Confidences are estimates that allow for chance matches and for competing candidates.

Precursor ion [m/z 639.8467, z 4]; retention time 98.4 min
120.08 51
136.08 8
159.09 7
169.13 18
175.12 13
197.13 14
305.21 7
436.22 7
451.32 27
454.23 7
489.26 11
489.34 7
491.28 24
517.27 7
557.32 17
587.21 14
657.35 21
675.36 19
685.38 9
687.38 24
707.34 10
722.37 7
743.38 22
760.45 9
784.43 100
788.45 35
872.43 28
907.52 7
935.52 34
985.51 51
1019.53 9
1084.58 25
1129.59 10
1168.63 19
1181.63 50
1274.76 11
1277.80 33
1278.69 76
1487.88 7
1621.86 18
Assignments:
175.12	y1
517.27	y4
687.38	y6
784.43	y7
1168.63	y11
1621.86	y16
491.28	b2
675.36	b4
788.45	b5
935.52	b6
657.35	b4-H2O
760.45	a5
907.52	a6
1278.69	parent++
454.23	internal PPAST
120.08	immonium F
305.21	whole tag
Possible identities:
1. (tmtpro)-ADPSLFPPASTPSSLPGLEVNR (good)
Molecular formula: C108[13C]7H183N27[15N]2O36; Share of listed intensity explained: 54%; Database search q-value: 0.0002; Source protein: Protein transport protein sec16 (Sec16a, A0A8I5ZTA3); Protein positions: 119-140; Species: Rattus norvegicus; Precursor neutral mass: 2555.358 Da; Order not shown by the fragments: A1-D2, P3-S4, P7-T11, P12-L15, G17-L18, E19-N21

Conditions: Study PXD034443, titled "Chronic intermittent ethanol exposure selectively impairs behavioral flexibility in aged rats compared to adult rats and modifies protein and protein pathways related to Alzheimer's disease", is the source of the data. The sample derives from Rattus norvegicus. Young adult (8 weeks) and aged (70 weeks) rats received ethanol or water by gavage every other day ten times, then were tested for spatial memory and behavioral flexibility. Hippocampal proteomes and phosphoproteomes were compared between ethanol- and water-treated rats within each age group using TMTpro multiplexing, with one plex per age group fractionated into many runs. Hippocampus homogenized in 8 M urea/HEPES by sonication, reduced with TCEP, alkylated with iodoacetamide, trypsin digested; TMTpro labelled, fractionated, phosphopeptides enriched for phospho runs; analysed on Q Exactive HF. Recorded for this sample: material: hippocampus; time: young adult (8 weeks old at start); tmt mix: ethanol gavage and water gavage rats; fraction: 3. Proteolysis was carried out with trypsin. Instrument | Q Exactive HF.